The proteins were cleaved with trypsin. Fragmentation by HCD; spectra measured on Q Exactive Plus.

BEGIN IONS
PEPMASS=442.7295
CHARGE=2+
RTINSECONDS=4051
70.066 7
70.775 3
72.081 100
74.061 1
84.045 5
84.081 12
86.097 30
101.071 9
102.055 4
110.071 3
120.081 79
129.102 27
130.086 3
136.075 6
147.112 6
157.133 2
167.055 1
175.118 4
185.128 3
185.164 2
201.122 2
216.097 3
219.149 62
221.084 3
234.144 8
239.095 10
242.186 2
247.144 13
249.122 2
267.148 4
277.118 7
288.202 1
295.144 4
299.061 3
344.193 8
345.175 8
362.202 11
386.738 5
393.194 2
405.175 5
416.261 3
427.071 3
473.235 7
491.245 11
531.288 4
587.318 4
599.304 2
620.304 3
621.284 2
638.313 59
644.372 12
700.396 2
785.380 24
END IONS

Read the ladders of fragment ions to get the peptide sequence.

Precursor at m/z 442.7295 and 2+, hence neutral mass 883.444 Da.

y series, C-terminal residue first, counted from water plus a proton (19.018):
y1 147.112: +128.094 = K
y2 234.144: +87.032 = S
y3 362.202: +128.058 = Q
y4 491.245: +129.043 = E
y5 638.313: +147.068 = F
y6 785.380: +147.067 = F
Going from the last y ion to the whole peptide (MH+): 99.07 = V

Sequence matched: VFFEQSK (theoretical mass 883.444 Da).

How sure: 99%
Marked peaks: immonium V = 72.081 | immonium E-H2O = 84.045 | immonium K-NH3 = 84.081 | immonium Q = 101.071 | immonium E = 102.055 | immonium F = 120.081 | y1-H2O = 129.102 | y1-NH3 = 130.086 | y1 = 147.112 | QS internal = 216.097 | a2 = 219.149 | y2 = 234.144 | b2 = 247.144 | FE-CO internal = 249.122 | FF-CO internal = 267.148 | FE internal = 277.118 | FF internal = 295.144 | y3-H2O = 344.193 | y3-NH3 = 345.175 | y3 = 362.202 | y6^2 = 393.194 | FEQ internal = 405.175 | y4-H2O = 473.235 | y4 = 491.245 | y5-H2O = 620.304 | y5-NH3 = 621.284 | y5 = 638.313 | y6 = 785.380